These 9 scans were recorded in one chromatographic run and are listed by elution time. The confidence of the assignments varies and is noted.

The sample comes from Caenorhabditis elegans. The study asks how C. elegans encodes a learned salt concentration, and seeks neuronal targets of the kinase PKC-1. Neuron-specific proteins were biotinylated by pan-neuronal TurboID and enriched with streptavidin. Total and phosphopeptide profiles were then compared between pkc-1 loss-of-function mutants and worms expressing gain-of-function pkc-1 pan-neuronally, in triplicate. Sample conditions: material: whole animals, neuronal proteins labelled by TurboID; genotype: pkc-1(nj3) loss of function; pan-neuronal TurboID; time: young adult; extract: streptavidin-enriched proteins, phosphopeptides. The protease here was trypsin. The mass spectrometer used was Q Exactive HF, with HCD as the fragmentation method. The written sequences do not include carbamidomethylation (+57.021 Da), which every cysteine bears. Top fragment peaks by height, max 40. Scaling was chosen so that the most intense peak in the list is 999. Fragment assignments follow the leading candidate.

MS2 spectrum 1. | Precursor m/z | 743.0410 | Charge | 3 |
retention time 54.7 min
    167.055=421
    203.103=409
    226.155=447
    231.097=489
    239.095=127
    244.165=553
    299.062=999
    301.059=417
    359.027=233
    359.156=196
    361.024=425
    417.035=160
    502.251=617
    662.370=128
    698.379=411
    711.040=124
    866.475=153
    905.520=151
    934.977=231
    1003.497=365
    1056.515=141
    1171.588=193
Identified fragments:
203.103 → a2
226.155 → y2-H2O
231.097 → b2
244.165 → y2
359.156 → b3
502.251 → y8^2
698.379 → int(PKEQSK)
905.520 → y8-H3PO4
934.977 → y16^2
1003.497 → y8
1171.588 → y10
First choice: TEQPKEQSKPAPPKQQT[+79.9663]PK (90%)
Modifications: phosphorylation on T17
Share of listed intensity explained: 55%
Bond coverage: 5 of 18
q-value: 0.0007
Species: Caenorhabditis elegans
Residues the ladder does not order: T1-E2, P4-K9, P10-A11, P12-T17, P18-K19

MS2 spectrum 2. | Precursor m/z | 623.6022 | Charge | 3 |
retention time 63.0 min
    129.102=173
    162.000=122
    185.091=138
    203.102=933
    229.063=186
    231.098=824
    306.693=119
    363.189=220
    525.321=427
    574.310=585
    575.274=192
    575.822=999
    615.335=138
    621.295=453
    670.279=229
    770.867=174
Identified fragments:
129.102 → y1-H2O
203.102 → a2
231.098 → b2
363.189 → y3
575.274 → y5
621.295 → y11-H3PO4^2
670.279 → y11^2
770.867 → y14-H3PO4^2
First choice: TELGEPTDQRS[+79.9663]PDSEK (75%); TELGEPT[+79.9663]DQRSPDSEK (15%)
The peaks do not settle the modification site.
Species: Caenorhabditis elegans

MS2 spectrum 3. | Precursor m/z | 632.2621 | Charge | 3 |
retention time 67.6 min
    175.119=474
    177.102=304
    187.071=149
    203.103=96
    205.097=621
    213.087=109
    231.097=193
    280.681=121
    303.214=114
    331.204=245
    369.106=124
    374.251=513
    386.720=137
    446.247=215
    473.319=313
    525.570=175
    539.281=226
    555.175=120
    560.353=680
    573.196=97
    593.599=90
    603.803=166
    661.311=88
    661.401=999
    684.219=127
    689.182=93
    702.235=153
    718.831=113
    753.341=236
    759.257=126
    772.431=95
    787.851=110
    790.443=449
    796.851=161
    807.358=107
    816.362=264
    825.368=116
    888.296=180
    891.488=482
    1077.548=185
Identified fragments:
175.119 → y1
177.102 → a2
187.071 → int(EG)
203.103 → int(ET-CO)
205.097 → b2
213.087 → int(ET-H2O)
231.097 → int(ET)
280.681 → y5^2
303.214 → y2
331.204 → y6^2
374.251 → y3
386.720 → y7-H2O^2
446.247 → y8^2
473.319 → y4
539.281 → y10^2
560.353 → y5
603.803 → y11^2
661.311 → y12^2
661.401 → y6
689.182 → b6
718.831 → y13^2
753.341 → y14-H3PO4^2
772.431 → y7-H2O
790.443 → y7
796.851 → y15-H3PO4^2
825.368 → y16-H3PO4^2
891.488 → y8
1077.548 → y10
First choice: FGSS[+79.9663]DDEGETETSVAKR (90%); FGS[+79.9663]SDDEGETETSVAKR (5%)
The peaks do not settle the modification site.
Modifications: phosphorylation on S4
Share of listed intensity explained: 82%
Bond coverage: 13 of 16
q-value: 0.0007
Species: Caenorhabditis elegans
Residues the ladder does not order: F1-G2, S3-S4, G8-E9

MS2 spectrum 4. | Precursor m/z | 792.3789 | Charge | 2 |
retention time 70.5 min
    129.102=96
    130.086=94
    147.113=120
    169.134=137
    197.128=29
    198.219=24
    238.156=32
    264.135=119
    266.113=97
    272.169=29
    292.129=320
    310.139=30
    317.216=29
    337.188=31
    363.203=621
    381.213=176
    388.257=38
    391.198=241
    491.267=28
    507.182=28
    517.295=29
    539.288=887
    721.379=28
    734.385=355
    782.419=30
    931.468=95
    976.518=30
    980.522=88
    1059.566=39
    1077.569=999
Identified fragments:
129.102 → y1-H2O
130.086 → y1-NH3
147.113 → y1
169.134 → int(PV-CO)
197.128 → int(PV)
310.139 → b3-H3PO4
317.216 → y3
388.257 → y4
507.182 → b4
517.295 → y5
539.288 → y10^2
782.419 → y7
980.522 → y9
1059.566 → y10-H2O
1077.569 → y10
First choice: [+42.0106]-TS[+79.9663]PVPPTHQEAGLK (85%); [+42.0106]-T[+79.9663]SPVPPTHQEAGLK (15%)
The peaks do not settle the modification site.
Modifications: acetylation on the N-terminus and phosphorylation on S2
Share of listed intensity explained: 55%
Bond coverage: 7 of 13
Species: Caenorhabditis elegans
Residues the ladder does not order: T1-V4, P6-T7, H8-Q9, G12-L13

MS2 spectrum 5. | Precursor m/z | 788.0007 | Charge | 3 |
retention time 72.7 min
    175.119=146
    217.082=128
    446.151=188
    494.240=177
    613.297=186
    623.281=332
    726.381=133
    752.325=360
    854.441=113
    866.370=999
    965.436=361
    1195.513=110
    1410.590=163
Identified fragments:
175.119 → y1
217.082 → int(SE)
446.151 → int(SEND)
494.240 → y4
613.297 → b6-H3PO4
623.281 → y5
726.381 → b7-H3PO4
752.325 → y6
854.441 → b8-H3PO4
866.370 → y7
965.436 → y8
1410.590 → y12
First choice: S[+79.9663]KSAEQLQSENDVNEETMSR (50%); SKS[+79.9663]AEQLQSENDVNEETMSR (40%)
The peaks do not settle the modification site.
Species: Caenorhabditis elegans

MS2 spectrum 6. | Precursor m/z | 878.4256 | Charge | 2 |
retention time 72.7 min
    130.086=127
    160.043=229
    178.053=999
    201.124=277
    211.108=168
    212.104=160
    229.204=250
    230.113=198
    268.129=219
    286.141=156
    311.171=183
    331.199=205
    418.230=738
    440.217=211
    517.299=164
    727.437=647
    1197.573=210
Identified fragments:
130.086 → y1-NH3
201.124 → a2
211.108 → b2-H2O
212.104 → int(GAT-H2O)
230.113 → int(GAT)
268.129 → b3-H2O
286.141 → b3
331.199 → y3
418.230 → y4
440.217 → b5-H2O
517.299 → y5
727.437 → y7
1197.573 → y11
First choice: EVGATTSTTT[+79.9663]PIVSPSK (35%); EVGATTS[+79.9663]TTTPIVSPSK (20%); EVGATTST[+79.9663]TTPIVSPSK (15%); EVGATTSTT[+79.9663]TPIVSPSK (15%); something unlisted (15%)
The peaks do not settle the modification site.
Species: Caenorhabditis elegans

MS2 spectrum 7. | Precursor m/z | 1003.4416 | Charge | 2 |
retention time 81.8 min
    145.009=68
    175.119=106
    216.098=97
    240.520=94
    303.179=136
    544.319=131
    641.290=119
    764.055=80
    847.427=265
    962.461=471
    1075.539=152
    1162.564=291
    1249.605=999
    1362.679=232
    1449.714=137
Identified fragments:
175.119 → y1
216.098 → b2
303.179 → y2
544.319 → y4
847.427 → y7
962.461 → y8
1075.539 → y9
1162.564 → y10
1249.605 → y11
1362.679 → y12
1449.714 → y13
First choice: TNS[+79.9663]SSSISSIDTSDQIQR (55%); TNSS[+79.9663]SSISSIDTSDQIQR (25%); TNSSS[+79.9663]SISSIDTSDQIQR (15%)
The peaks do not settle the modification site.
Species: Caenorhabditis elegans

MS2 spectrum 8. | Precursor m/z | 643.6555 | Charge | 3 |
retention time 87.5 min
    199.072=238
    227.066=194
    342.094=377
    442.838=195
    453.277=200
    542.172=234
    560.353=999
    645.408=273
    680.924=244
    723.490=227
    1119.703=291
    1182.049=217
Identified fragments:
227.066 → b2-H3PO4
342.094 → b3-H3PO4
542.172 → b5-H3PO4
560.353 → y10^2
645.408 → y12^2
680.924 → y13^2
723.490 → y6
1119.703 → y10
First choice: [+42.0106]-S[+79.9663]DDEAAVPGNKPIRLPK (90%)
Modifications: acetylation on the N-terminus and phosphorylation on S1
Share of listed intensity explained: 77%
Bond coverage: 4 of 16
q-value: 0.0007
Species: Caenorhabditis elegans
Residues the ladder does not order: S1-E4, A6-V7, P8-K11, P12-K17

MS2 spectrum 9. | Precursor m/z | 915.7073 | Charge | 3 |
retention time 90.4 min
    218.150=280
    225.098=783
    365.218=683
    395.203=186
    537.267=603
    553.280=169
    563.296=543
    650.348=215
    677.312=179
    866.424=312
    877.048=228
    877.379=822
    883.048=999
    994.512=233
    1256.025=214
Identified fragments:
218.150 → y2
225.098 → b2
365.218 → y3
395.203 → b4
537.267 → y5
553.280 → y10-H2O^2
563.296 → b6-H3PO4
650.348 → y6
677.312 → y12^2
866.424 → y8
883.048 → prec-H3PO4^3
994.512 → y9
First choice: HSVAS[+79.9663]VQEEDDDDDEKSELGDFAK (90%)
Modifications: phosphorylation on S5
Share of listed intensity explained: 80%
Bond coverage: 9 of 23
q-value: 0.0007
Species: Caenorhabditis elegans
Residues the ladder does not order: H1-S2, V3-A4, S5-D12, D13-E15, S17-E18, G20-D21, A23-K24